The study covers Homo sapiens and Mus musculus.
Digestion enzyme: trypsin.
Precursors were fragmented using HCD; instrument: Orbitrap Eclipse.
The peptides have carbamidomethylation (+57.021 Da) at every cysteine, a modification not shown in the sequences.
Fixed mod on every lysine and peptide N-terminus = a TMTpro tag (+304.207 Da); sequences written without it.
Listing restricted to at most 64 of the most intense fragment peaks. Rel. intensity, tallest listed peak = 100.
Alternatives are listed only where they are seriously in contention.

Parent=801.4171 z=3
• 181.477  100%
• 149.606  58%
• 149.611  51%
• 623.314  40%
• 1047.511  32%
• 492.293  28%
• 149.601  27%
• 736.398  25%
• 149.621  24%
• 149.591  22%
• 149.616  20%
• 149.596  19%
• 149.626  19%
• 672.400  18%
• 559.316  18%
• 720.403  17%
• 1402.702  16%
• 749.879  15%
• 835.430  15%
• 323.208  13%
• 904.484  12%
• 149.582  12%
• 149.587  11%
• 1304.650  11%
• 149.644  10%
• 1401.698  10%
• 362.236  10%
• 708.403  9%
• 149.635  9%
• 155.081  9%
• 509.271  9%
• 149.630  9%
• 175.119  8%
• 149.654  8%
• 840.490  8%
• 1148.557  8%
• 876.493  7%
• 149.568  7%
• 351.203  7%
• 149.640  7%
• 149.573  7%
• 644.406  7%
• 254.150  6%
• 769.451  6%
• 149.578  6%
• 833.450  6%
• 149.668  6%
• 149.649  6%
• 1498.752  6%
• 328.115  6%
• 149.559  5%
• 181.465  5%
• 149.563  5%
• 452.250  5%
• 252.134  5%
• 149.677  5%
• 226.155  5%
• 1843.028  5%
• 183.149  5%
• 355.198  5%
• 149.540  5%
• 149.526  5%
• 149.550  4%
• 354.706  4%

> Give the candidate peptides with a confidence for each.
1. GM(ox)NLPAPPGVTPDDLDAFVR	99%

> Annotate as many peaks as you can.
175.12 y1 | 252.13 int. PPG | 254.15 int. PGV | 328.12 int. PDD | 351.20 int. PPGV | 355.20 int. PGVT | 362.24 b1 | 452.25 int. PPGVT | 492.29 y4 | 509.27 b2 | 559.32 b3-CH4SO | 623.31 b3 | 672.40 b4-CH4SO | 708.40 a4 | 720.40 y6 | 736.40 b4 | 749.88 y14^2 | 769.45 b5-CH4SO | 833.45 b5 | 835.43 y7 | 840.49 b6-CH4SO | 876.49 a6 | 904.48 b6 | 1047.51 y9 | 1148.56 y10 | 1304.65 y12 | 1401.70 y13 | 1402.70 y13+i | 1498.75 y14

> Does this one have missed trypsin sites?
No missed sites.

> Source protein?
Coiled-coil and C2 domain-containing protein 1B (CC2D1B, Q5T0F9, Homo sapiens), residues 708 to 727 (shared; other genes: 1).

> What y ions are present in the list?
y1, y4, y6, y7, y9, y10, y12, y13 and y14.

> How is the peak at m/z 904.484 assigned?
m/z 904.484, ion b6, the first 6 residues (GMNLPA), charge 1+.